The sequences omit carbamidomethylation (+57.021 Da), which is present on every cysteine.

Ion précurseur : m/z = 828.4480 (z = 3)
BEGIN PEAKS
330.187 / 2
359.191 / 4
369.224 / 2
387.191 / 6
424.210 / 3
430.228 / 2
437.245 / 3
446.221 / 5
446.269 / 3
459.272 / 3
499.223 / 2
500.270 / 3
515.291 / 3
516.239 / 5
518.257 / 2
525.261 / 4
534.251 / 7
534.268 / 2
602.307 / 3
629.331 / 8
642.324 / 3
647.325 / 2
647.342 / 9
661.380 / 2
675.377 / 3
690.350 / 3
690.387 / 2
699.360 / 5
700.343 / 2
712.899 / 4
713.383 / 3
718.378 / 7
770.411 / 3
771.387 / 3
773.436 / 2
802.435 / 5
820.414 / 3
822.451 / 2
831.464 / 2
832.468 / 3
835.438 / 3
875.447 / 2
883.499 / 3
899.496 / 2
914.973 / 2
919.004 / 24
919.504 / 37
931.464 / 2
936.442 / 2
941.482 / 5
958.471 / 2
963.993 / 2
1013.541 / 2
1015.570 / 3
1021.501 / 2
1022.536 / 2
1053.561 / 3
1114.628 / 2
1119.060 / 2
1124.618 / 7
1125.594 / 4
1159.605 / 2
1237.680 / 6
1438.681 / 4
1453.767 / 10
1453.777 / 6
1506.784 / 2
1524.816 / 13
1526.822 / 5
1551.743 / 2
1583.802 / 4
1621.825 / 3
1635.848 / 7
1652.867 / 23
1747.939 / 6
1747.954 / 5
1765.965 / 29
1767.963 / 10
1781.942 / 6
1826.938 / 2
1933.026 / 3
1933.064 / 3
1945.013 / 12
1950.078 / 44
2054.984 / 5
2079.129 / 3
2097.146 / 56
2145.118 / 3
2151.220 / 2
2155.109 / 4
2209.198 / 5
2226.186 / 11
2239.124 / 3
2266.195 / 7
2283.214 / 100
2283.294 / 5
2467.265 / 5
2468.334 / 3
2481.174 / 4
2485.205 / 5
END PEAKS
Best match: SLGEFLALQASLEHLAQTQGNKK
Assignment confidence: near certain, 99%
Elemental formula: C109H179N31O35
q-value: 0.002
Measured neutral mass: 2482.322 Da
Cleavage: one end was not made by the enzyme
Ion assignments:
mz,ion
359.19,a4
387.19,b4
446.27,y4
516.24,b5-H2O
534.25,b5
629.33,b6-H2O
647.34,b6
675.38,y6
690.39,a7
718.38,b7
822.45,precursor-H2O^3+
831.46,b8
919.00,y17^2+
919.50,y17^2+ M+1
1013.54,b10-NH3
1124.62,y10
1453.78,y13
1506.78,y14-H2O
1524.82,y14
1635.85,y15-NH3
1652.87,y15
1747.94,y16-H2O
1765.97,y16
1933.06,y18-NH3
1950.08,y18
2079.13,y19-H2O
2097.15,y19
2209.20,y20-NH3
2226.19,y20
2266.20,y21-NH3
2283.21,y21

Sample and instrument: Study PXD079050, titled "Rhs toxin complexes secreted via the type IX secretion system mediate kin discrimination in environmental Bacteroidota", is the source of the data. The sample was sourced from Chryseobacterium nematophagum. Conditions of this sample: material: culture supernatant (secreted proteins); time: overnight culture; extract: TCA precipitation. Digested with trypsin. Spectrometer: timsTOF HT.